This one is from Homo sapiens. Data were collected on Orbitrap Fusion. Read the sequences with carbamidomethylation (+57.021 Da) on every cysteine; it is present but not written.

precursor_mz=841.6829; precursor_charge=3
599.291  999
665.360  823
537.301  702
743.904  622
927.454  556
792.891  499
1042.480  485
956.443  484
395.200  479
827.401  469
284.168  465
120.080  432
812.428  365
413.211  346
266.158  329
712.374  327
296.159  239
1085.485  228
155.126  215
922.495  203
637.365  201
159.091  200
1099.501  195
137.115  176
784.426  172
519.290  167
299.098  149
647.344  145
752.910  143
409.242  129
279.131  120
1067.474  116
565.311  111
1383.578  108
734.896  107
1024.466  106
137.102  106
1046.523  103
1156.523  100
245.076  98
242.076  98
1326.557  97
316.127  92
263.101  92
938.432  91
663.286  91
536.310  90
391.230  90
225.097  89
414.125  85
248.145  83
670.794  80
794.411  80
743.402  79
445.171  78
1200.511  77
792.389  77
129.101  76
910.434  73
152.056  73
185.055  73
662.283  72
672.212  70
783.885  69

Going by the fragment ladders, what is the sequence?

The uncharged mass of the precursor at m/z 841.6829 (3+) is 2522.027 Da.

Reading from the C-terminal end, the y series starts at water plus a proton (19.018):
y1 155.126: +136.108 = K(+8.01)
y2 284.168: +129.042 = E
y3 413.211: +129.043 = E
y4 599.291: +186.080 = W
y5 712.374: +113.083 = L/I
y6 827.401: +115.027 = D
y7 956.443: +129.042 = E
y8 1085.485: +129.042 = E
y9 1200.511: +115.026 = D
Intact peptide (MH+) less the final y ion: 1322.52 = a gap (residues unknown)

b ladder as read from the N-terminus, with a proton (1.007) as the base:
b 296.159: +295.152 = a gap (residues unknown)
b 409.242: +113.083 = L/I
b 537.301: +128.059 = Q
b 665.360: +128.059 = Q
b 812.428: +147.068 = F
b 927.454: +115.026 = D
b 1042.480: +115.026 = D
b 1099.501: +57.021 = G
b 1156.523: +57.022 = G

Given the precursor mass, the b ion at 1156.523 and the y ion at 1200.511 break bonds that are 167.01 apart: S(+79.97)

The steps fix (295.152 Da)LQQFDDGGS[Phospho]DEEDLWEEK[Label:13C(6)15N(2)], where a mass stands for residues that they leave open. Leu and Ile weigh the same, so both are written L.

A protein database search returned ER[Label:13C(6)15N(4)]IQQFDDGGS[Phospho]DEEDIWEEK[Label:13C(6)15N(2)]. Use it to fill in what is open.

Gap 295.152 -> ER[Label:13C(6)15N(4)] (295.152)
Calculated mass 2522.024 Da; observed 2522.027 Da.

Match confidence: high
Fragment matches: 155.126 [y1], 284.168 [y2], 413.211 [y3], 599.291 [y4], 712.374 [y5], 827.401 [y6], 956.443 [y7], 1085.485 [y8], 1200.511 [y9], 296.159 [b2], 409.242 [b3], 537.301 [b4], 665.360 [b5], 812.428 [b6], 927.454 [b7], 1042.480 [b8], 1099.501 [b9], 1156.523 [b10], 137.115 [y1-H2O], 266.158 [y2-H2O], 395.200 [y3-H2O], 938.432 [y7-H2O], 1067.474 [y8-H2O], 1326.557 [y11-H3PO4], 1383.578 [y12-H3PO4], 279.131 [b2-NH3], 391.230 [b3-H2O], 519.290 [b4-H2O], 647.344 [b5-H2O], 794.411 [b6-H2O], 910.434 [b7-NH3], 1024.466 [b8-H2O], 670.794 [b12-H3PO4++], 637.365 [a5], 784.426 [a6], 245.076 [internal-DE], 263.101 [internal-FD], 316.127 [internal-WE], 445.171 [internal-WEE], 536.310 [internal-R[Label:13C(6)15N(4)]IQQ], 120.080 [F immonium], 159.091 [W immonium]